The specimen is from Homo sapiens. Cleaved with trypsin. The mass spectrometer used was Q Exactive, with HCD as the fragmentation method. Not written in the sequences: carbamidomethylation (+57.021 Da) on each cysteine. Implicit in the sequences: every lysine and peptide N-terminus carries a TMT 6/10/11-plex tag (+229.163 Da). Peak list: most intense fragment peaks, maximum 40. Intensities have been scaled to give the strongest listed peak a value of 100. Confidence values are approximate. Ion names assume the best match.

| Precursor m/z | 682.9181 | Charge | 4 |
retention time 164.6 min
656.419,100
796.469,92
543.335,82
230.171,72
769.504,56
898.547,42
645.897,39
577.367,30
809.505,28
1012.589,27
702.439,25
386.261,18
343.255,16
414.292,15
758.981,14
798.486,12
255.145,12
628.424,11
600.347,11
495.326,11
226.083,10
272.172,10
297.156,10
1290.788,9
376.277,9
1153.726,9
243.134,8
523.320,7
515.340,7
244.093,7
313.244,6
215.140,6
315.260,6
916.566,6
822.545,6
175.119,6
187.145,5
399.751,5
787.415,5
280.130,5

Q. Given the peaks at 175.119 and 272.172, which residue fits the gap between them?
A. Taking the difference yields 97.053, in agreement with proline (P), residue mass 97.053.

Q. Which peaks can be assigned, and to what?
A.
- y1, 175.119
- internal-TL-CO, 187.145
- internal-TL, 215.140
- internal-EN-H2O, 226.083
- cleaved tag, 230.171
- internal-EL, 243.134
- internal-EN, 244.093
- y2-NH3, 255.145
- y2, 272.172
- a1, 315.260
- b1, 343.255
- b2, 414.292
- internal-HK, 495.326
- a3, 515.340
- b3, 543.335
- y8++, 577.367
- y5, 600.347
- a4, 628.424
- y9++, 645.897
- b4, 656.419
- y10++, 702.439
- y11++, 758.981
- b5, 769.504
- y7, 796.469
- y12++, 809.505
- b6, 898.547
- b7, 1012.589
- y8, 1153.726
- y9, 1290.788

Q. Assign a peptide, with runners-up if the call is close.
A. IAELLENVTLIHKPVSLQPR
How sure: 0.99